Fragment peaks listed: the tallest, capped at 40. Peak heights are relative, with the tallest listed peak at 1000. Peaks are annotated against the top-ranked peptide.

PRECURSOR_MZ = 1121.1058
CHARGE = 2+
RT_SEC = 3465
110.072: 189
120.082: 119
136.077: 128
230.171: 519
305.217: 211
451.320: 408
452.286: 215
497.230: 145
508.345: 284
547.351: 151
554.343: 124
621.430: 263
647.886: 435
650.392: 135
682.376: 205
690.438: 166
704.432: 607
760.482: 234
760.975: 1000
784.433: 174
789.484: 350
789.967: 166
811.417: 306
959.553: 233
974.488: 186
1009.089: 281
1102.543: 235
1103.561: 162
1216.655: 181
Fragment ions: 451.320 = y1 +K[TMTpro], 508.345 = y2 +G, 621.430 = y3 +L, 452.286 = b1 +[TMTpro]-F, 682.376 = b3 +TE, 811.417 = b4 +E, 974.488 = b5 +Y, 1102.543 = b6 +Q, 120.082 = Imm-F, 136.077 = Imm-Y, 305.217 = tag ion
Proposed sequence: [TMTpro]-FTEEYQLFEELGK[TMTpro] 99%
Formula: C92[13C]14H159N17[15N]4O31; Share of listed intensity explained: 33%; Backbone bonds with an ion: 8 of 12; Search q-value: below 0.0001; Protein match: Calcium/calmodulin-dependent protein kinase type II subunit alpha (Camk2a, P11798); Organism: Mus musculus; Residues the ladder does not order: T2-E3, L7-E10

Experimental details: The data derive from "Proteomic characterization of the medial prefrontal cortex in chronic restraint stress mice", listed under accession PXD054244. Derived from Mus musculus. Sample details: material: medial prefrontal cortex. Proteolysis was carried out with trypsin. Instrument used: Orbitrap Fusion Lumos.